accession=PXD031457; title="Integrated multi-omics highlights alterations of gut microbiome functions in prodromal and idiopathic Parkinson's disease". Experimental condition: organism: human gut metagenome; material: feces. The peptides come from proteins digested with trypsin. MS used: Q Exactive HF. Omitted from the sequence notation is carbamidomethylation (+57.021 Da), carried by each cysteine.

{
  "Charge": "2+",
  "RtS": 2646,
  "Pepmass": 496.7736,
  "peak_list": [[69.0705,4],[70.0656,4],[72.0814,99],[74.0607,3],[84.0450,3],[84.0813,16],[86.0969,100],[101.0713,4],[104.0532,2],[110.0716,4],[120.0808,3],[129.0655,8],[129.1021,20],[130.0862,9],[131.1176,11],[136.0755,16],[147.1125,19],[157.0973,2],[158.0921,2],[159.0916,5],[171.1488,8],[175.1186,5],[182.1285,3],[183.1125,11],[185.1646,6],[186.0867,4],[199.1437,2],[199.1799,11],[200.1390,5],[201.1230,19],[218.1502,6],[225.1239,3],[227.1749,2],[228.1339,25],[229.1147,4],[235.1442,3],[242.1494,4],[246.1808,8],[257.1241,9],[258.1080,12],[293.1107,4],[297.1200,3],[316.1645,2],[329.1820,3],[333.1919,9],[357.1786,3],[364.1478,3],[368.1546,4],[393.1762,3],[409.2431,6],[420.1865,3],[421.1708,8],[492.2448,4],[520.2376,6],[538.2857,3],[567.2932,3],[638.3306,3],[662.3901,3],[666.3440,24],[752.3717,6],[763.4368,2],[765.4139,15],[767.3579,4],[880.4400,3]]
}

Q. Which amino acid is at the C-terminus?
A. Lysine [K].

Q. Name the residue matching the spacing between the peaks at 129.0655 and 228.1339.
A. The difference is 99.0684, which corresponds to valine (V), residue mass 99.0684.

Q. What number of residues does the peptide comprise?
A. Number of residues: 10.

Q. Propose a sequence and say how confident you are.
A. AGVVGAEYVK
Estimated confidence: very high

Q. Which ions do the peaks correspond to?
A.
72.0814,Imm-V
84.0450,Imm-E-H2O
84.0813,Imm-K-NH3
101.0713,a2
129.0655,b2
129.1021,y1-H2O
130.0862,y1-NH3
136.0755,Imm-Y
147.1125,y1
200.1390,a3
228.1339,b3
246.1808,y2
258.1080,int. GAE
357.1786,int. VGAE
364.1478,int. AEY
409.2431,y3
421.1708,int. GAEY
538.2857,y4
666.3440,y6
765.4139,y7

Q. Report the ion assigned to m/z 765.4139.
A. The m/z 765.4139 peak is y7, meaning the last 7 residues (VGAEYVK), charge 1+.

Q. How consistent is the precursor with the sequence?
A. That is an error of -1.2 ppm, since the calculated m/z is 496.7742.

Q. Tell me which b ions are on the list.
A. b2 and b3.

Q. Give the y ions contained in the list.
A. y1, y2, y3, y4, y6 and y7.